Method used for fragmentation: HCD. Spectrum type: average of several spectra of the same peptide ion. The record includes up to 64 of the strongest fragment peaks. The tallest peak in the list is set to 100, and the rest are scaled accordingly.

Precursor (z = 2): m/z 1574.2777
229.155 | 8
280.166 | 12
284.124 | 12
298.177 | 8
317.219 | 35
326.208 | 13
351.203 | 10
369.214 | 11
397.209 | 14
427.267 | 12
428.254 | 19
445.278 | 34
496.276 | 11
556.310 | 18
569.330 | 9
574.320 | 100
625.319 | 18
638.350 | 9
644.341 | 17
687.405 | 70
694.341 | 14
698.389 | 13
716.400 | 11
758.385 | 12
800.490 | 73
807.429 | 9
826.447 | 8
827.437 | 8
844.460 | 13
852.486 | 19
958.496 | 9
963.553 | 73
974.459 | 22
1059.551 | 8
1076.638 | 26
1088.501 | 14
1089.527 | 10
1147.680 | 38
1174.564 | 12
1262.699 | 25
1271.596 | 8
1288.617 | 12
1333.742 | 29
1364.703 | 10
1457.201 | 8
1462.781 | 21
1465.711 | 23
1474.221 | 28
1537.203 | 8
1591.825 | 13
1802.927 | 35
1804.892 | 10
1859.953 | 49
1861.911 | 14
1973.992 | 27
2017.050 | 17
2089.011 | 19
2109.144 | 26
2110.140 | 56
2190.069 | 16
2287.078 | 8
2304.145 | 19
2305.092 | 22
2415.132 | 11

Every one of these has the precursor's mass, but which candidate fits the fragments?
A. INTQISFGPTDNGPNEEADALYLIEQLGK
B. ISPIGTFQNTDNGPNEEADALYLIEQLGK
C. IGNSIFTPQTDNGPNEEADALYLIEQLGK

Answer: B, ISPIGTFQNTDNGPNEEADALYLIEQLGK. Matched b and y ions: 22 for A, 25 for B and 22 for C.

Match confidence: 99%
Peaks accounted for:
m/z 317.219: y3 +LGK
m/z 445.278: y4 +Q
m/z 574.320: y5 +E
m/z 687.405: y6 +I
m/z 800.490: y7 +L
m/z 963.553: y8 +Y
m/z 1076.638: y9 +L
m/z 1147.680: y10 +A
m/z 1262.699: y11 +D
m/z 1333.742: y12 +A
m/z 1462.781: y13 +E
m/z 1591.825: y14 +E
m/z 1802.927: y16 +PN
m/z 1859.953: y17 +G
m/z 1973.992: y18 +N
m/z 2089.011: y19 +D
m/z 2190.069: y20 +T
m/z 1474.221: y27²⁺
m/z 298.177: b3 +ISP
m/z 569.330: b6 +IGT
m/z 716.400: b7 +F
m/z 844.460: b8 +Q
m/z 958.496: b9 +N
m/z 1059.551: b10 +T
m/z 1288.617: b12 +DN
m/z 427.267: y4-H2O
m/z 428.254: y4-NH3
m/z 556.310: y5-H2O
m/z 2287.078: y21-NH3
m/z 2415.132: y22-NH3
m/z 1465.711: y27-NH3²⁺
m/z 280.166: b3-H2O
m/z 698.389: b7-H2O
m/z 826.447: b8-H2O
m/z 827.437: b8-NH3
m/z 1271.596: b12-NH3
m/z 369.214: PIGT internal
m/z 644.341: PIGTFQ internal